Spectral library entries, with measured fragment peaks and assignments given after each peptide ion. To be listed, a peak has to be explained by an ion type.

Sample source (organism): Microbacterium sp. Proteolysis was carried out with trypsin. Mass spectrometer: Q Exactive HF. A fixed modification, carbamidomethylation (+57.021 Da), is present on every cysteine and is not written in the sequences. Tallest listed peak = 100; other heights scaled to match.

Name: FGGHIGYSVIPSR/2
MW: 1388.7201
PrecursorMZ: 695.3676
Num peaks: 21
110.071 38 imm H
120.081 8 imm F
136.076 21 imm Y
167.092 7 internal GH-CO
175.119 27 y1
195.087 6 internal GH
251.152 4 internal HI
252.110 6 internal GGH
342.177 8 y3-NH3
359.203 25 y3
371.182 34 a4
399.178 46 b4
472.290 5 y4
484.267 25 a5
512.261 19 b5
569.287 5 b6
658.387 18 y6
821.447 21 y7
878.474 100 y8
918.454 5 b9
991.554 50 y9
Probability: 99%

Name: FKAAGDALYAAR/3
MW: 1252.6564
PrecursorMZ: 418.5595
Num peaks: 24
112.087 2 imm R-NH3
115.087 9 internal AA-CO
120.081 17 imm F
136.076 95 imm Y
143.082 9 internal AA
158.092 11 y1-NH3
175.119 39 y1
207.113 10 internal YA-CO
229.130 16 y2-NH3
235.108 10 internal YA
244.093 3 internal AGD
246.156 18 y2
276.169 3 b2
300.167 6 y3-NH3
315.129 4 internal AAGD
317.193 58 y3
347.209 3 b3
475.265 3 b5
480.257 100 y4
590.292 13 b6
593.340 11 y5
643.320 3 b7-H2O
661.330 22 b7
774.417 4 b8
Probability: 95%

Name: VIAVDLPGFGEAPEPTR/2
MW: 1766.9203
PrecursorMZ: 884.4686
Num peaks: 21
143.118 6 internal AV-CO
171.114 12 internal AV
175.119 5 y1
185.129 6 internal IA
185.165 51 a2
213.159 71 b2
215.102 4 internal VD
284.197 53 b3
286.140 29 internal AVD
328.187 20 internal VDL
373.221 17 y3
399.222 29 internal IAVD
498.293 24 b5
599.317 12 y5
670.351 13 y6
856.421 16 y8
1060.511 6 y10
1140.538 4 y11-NH3
1157.560 100 y11
1270.644 6 y12
1385.672 7 y13
Probability: 99%